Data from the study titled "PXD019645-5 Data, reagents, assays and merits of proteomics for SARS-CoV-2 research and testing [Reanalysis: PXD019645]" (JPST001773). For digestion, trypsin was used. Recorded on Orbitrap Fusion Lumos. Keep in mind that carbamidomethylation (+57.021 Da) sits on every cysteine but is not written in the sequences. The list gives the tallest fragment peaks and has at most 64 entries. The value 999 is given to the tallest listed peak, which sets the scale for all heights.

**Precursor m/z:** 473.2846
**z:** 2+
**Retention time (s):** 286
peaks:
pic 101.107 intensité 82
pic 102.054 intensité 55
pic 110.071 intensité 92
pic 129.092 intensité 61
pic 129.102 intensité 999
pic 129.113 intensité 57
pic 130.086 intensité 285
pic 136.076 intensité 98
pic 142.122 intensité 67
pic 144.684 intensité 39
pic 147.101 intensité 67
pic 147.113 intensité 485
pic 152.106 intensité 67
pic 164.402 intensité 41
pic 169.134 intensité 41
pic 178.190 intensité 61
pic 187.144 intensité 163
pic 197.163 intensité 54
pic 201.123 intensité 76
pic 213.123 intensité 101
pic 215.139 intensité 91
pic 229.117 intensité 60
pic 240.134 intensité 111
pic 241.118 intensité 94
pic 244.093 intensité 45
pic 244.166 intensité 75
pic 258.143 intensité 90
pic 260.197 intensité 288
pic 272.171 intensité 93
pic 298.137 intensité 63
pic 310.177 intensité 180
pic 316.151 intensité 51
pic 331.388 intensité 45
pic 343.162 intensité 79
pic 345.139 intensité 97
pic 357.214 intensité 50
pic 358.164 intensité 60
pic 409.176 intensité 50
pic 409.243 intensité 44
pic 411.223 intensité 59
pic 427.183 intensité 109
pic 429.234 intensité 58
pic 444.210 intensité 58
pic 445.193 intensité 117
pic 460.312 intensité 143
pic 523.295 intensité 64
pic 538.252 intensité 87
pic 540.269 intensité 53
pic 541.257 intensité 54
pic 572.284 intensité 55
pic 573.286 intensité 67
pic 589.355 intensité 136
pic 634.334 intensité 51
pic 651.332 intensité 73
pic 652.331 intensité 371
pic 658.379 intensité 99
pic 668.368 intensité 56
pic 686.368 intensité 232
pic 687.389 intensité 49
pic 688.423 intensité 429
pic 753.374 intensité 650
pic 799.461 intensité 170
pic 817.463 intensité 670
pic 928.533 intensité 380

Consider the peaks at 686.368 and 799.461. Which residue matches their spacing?
That is a gap of 113.093, so it matches leucine or isoleucine (L/I) (residue mass 113.084).

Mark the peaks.
147.113  y1 +K
260.197  y2 +L
460.312  y4 +SI
589.355  y5 +E
688.423  y6 +V
817.463  y7 +E
409.243  y7^2
258.143  b2 +KE
357.214  b3 +V
573.286  b5 +ES
686.368  b6 +I
799.461  b7 +L
129.102  y1-H2O
130.086  y1-NH3
240.134  b2-H2O
241.118  b2-NH3
668.368  b6-H2O
101.107  a1
658.379  a6
298.137  internal VES-H2O
316.151  internal VES
429.234  internal VESI
445.193  internal EVES
102.054  imm(E)

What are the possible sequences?
KEVESILK - 0.99

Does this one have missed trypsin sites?
Missed cleavages: 1; C-terminal to K1.

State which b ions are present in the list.
b2, b3, b5, b6 and b7.

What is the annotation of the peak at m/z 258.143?
m/z 258.143: b2, the first 2 residues (KE), charge 1+.